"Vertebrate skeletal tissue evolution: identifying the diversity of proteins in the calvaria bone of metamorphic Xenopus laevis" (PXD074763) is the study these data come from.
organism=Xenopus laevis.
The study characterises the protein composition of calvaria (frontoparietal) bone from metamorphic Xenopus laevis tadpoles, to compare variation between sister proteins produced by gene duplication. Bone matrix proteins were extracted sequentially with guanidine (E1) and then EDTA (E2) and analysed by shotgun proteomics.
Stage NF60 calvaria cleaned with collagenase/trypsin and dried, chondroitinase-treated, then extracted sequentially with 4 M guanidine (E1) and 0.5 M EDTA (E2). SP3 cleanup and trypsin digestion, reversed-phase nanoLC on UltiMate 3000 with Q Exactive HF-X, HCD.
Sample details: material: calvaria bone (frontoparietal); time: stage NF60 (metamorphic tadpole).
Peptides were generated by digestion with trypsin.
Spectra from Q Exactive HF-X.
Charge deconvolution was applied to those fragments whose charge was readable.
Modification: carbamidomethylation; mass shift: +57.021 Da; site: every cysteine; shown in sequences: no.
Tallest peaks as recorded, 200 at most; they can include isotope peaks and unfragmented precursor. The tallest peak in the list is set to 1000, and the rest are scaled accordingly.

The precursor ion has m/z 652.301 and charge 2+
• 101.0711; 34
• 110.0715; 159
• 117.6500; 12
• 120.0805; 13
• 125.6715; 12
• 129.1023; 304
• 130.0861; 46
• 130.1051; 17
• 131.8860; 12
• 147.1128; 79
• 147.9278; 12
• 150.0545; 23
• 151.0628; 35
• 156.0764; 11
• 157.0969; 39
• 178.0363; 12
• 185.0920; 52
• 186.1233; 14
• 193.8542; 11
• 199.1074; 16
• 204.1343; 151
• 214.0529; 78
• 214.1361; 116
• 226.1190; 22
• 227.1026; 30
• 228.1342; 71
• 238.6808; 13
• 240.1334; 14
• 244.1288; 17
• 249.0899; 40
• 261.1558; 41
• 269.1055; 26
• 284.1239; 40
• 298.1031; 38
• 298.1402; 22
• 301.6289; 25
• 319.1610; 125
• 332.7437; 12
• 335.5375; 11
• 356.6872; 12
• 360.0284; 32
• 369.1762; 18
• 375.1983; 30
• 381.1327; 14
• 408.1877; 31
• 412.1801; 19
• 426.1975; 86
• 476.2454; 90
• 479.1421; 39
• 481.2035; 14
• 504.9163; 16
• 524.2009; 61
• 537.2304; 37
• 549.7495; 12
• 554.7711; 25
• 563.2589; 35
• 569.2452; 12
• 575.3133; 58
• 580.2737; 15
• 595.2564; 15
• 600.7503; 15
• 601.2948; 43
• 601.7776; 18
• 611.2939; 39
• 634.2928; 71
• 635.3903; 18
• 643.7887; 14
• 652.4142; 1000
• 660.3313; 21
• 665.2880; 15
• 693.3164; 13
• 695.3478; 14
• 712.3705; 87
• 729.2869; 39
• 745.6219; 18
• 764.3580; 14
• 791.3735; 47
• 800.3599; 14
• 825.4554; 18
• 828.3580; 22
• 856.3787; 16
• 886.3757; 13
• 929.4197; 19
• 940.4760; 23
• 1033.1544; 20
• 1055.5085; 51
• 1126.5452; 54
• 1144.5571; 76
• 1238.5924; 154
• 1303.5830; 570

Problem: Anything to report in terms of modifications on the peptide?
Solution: Yes. On the peptide: oxidation on M2.

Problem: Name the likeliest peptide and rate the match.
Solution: TM(ox)DDLHVTNNK (prob. 99%)

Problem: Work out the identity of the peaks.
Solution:
- immonium H, 110.0715
- y(1)-H2O, 129.1023
- y(1)-NH3, 130.0861
- y(1)-H2O M+1, 130.1051
- y(1), 147.1128
- b(2)-CH4SO, 185.0920
- y(2)-NH3, 244.1288
- b(2), 249.0899
- y(2), 261.1558
- y(6) 2+, 356.6872
- y(3), 375.1983
- y(4), 476.2454
- b(4), 479.1421
- int DDLH, 481.2035
- y(5), 575.3133
- y(10) 2+, 601.7776
- p-NH3 2+, 643.7887
- b(6)-CH4SO, 665.2880
- y(6)-NH3, 695.3478
- y(6), 712.3705
- b(6), 729.2869
- b(7)-CH4SO, 764.3580
- a(7), 800.3599
- y(7), 825.4554
- b(7), 828.3580
- y(8), 940.4760
- y(9), 1055.5085

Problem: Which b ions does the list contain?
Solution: b2, b4, b6 and b7.

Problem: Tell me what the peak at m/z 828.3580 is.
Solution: It is b(7) at m/z 828.3580: the first 7 residues (TMDDLHV), charge 1+.